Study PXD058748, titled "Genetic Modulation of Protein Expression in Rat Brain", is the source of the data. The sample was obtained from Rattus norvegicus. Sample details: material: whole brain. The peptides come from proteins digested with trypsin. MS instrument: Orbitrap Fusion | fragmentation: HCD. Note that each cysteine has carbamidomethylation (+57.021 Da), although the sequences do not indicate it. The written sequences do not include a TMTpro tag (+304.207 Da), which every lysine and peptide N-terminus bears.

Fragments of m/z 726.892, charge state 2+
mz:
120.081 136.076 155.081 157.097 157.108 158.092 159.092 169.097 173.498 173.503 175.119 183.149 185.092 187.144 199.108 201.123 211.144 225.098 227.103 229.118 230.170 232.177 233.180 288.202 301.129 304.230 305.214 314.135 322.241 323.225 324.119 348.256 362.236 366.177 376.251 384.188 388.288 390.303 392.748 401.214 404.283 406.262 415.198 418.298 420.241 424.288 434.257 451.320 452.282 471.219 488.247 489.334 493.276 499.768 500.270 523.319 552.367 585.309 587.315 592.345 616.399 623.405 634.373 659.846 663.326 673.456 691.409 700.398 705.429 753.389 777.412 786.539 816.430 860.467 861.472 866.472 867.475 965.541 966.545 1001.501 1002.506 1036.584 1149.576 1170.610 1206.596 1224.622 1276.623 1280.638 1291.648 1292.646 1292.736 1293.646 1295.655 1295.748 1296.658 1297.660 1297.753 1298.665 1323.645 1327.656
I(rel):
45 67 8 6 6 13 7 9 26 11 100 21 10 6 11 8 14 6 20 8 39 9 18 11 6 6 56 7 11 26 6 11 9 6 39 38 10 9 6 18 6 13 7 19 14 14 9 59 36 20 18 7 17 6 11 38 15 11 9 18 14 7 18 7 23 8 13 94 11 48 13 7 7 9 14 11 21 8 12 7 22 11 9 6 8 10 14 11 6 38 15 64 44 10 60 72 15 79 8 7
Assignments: y1 at 175.119; y3 at 401.214; y4 at 488.247; y5 at 587.315; y6 at 700.398; y8 at 1001.501; b1 at 452.282; b3 at 753.389; b4 at 866.472; b5 at 965.541; y1-H2O at 157.108; y1-NH3 at 158.092; y3-NH3 at 384.188; y4-NH3 at 471.219; a1 at 424.288; int. SPE at 314.135; int. WDL at 415.198; Imm-F at 120.081; Imm-W at 159.092; tag ion at 305.214
Candidate: FWDLVSPER
Estimated probability: 99%
Monoisotopic mass: 1451.7734 Da; Bonds covered: 6 of 8; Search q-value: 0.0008; Protein match: Phosphoinositide 3-kinase regulatory subunit 4 (Pik3r4, P0C0R5); Precursor neutral mass: 1451.769 Da